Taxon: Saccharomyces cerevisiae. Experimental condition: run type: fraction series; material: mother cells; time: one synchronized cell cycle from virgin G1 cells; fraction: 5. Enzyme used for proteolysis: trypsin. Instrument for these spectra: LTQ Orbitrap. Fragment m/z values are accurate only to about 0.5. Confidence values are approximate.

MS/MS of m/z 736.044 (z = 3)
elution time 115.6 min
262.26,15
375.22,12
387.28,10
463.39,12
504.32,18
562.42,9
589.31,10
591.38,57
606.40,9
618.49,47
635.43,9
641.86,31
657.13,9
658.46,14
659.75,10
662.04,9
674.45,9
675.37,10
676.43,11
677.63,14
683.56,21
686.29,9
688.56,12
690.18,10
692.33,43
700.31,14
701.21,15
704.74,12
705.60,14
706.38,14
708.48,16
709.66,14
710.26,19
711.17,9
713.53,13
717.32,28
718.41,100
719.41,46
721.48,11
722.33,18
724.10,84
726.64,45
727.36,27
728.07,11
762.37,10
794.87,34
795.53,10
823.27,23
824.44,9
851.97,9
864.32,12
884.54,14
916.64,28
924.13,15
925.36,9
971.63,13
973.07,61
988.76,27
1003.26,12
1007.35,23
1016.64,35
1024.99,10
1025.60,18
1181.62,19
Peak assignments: 884.54 y7, 1181.62 y10, 591.38 y10 2+, 641.86 y11 2+, 692.33 y12 2+, 988.76 y18 2+, 710.26 b7, 823.27 b8, 1025.60 b10, 662.04 b13 2+, 606.40 y5-H2O, 726.64 b14-H2O 2+, 711.17 b7 isotope, 824.44 b8 isotope
Proposed peptide: VMYGSTAITTPAEFLNEISR(+6)
P(correct): 0.65
Alternatives: other (0.35)
Observed mass: 2205.110 Da